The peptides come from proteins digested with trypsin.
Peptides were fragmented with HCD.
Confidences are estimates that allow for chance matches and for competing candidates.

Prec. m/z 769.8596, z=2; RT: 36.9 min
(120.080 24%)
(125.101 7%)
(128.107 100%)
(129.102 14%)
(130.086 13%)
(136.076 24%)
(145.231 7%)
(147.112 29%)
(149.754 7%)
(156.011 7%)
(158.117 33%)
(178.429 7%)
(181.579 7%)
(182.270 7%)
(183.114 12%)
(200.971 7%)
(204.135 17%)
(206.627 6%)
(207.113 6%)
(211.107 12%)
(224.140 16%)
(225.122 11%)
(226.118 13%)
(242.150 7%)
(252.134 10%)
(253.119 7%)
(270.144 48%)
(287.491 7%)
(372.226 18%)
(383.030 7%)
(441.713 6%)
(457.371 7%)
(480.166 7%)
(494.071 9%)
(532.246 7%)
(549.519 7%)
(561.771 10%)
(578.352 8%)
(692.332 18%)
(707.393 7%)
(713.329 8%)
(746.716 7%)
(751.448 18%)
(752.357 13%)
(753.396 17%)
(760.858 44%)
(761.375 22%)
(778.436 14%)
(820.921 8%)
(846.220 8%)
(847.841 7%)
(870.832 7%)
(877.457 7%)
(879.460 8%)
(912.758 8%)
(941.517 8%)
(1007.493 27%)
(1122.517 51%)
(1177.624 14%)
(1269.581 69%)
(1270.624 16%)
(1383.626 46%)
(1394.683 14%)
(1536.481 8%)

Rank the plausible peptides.
(ac)-INFDDNAEFRQK
Confidence in the match: almost certain, 99%

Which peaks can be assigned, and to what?
147.112: y1, 707.393: y5, 778.436: y6, 1007.493: y8, 1122.517: y9, 561.771: y9++, 1269.581: y10, 1383.626: y11, 270.144: b2, 532.246: b4, 129.102: y1-H2O, 130.086: y1-NH3, 252.134: b2-H2O, 253.119: b2-NH3, 128.107: a1, 242.150: a2, 760.858: parent-H2O++, 120.080: imm F

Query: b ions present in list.
b2 and b4.

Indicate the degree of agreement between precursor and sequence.
The theoretical value, m/z 769.8653, yields a relative error of -7.5 ppm.